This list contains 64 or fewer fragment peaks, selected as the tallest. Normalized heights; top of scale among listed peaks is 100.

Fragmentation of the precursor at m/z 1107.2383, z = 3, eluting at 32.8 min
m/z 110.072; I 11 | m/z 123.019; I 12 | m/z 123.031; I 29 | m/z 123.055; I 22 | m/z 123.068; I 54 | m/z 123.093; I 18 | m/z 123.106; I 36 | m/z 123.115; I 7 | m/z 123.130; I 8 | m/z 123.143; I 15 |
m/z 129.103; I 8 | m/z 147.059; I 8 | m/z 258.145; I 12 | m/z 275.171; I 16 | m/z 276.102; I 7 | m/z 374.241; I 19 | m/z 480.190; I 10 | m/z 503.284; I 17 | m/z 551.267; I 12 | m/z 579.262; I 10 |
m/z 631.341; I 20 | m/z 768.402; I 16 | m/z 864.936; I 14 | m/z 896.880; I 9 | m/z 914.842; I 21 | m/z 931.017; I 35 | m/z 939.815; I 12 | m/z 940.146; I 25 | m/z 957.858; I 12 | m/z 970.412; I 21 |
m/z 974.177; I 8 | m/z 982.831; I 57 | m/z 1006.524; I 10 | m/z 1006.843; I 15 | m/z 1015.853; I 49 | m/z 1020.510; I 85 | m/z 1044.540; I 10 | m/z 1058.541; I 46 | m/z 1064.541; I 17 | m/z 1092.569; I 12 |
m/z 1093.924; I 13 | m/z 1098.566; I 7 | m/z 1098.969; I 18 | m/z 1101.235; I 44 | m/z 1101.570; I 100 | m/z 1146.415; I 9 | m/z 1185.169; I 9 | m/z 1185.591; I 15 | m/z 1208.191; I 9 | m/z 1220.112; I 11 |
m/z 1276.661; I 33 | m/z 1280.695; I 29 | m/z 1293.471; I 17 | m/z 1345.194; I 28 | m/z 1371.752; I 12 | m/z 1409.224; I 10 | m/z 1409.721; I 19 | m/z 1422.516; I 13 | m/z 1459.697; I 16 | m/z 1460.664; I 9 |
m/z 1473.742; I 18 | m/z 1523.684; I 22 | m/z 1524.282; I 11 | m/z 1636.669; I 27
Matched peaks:
- 275.171: y2 +QK
- 374.241: y3 +V
- 503.284: y4 +E
- 631.341: y5 +Q
- 768.402: y6 +H
- 1280.695: y12
- 931.017: y17 2+
- 1208.191: y22 2+
- 1371.752: y25 2+ +PTE
- 1044.540: y28 3+ +MEE
- 1459.697: b13
- 864.936: b15 2+ +LR
- 1020.510: b18 2+ +PVD
- 1220.112: b23 2+
- 1276.661: b24 2+ +L
- 1345.194: b25 2+ +H
- 1409.224: b26 2+ +Q
- 1473.742: b27 2+ +E
- 129.103: y1-H2O
- 258.145: y2-NH3
- 1006.524: y9-NH3
- 1101.235: precursor-H2O 3+
- 1101.570: precursor-NH3 3+
- 110.072: H immonium
- 1409.721: b26 2+ isotope
Possible peptides: {"STMEEPTEGLRVELRPVDSGLAALHQEVQK": "90%"}
Modifications: none; Chemical formula: C141H235N41O49S; Calculated monoisotopic mass: 3318.6878 Da; Error: +1.6 ppm; Backbone bonds with an ion: 12 of 29; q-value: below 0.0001; Protein match: Uncharacterized protein (Amuc_1704, B2UMG6); Location: 103-132; Protein's organism: Akkermansia muciniphila

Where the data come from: The sample is from Akkermansia muciniphila ATCC BAA-835. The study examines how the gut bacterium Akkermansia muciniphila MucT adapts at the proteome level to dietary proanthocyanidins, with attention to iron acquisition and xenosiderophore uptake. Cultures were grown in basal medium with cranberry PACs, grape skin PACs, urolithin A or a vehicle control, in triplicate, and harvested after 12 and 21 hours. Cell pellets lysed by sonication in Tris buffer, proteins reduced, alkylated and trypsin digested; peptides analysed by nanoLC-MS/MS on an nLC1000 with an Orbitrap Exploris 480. Enzyme used for proteolysis: trypsin. Fragmentation by HCD; spectra measured on Orbitrap Exploris 480.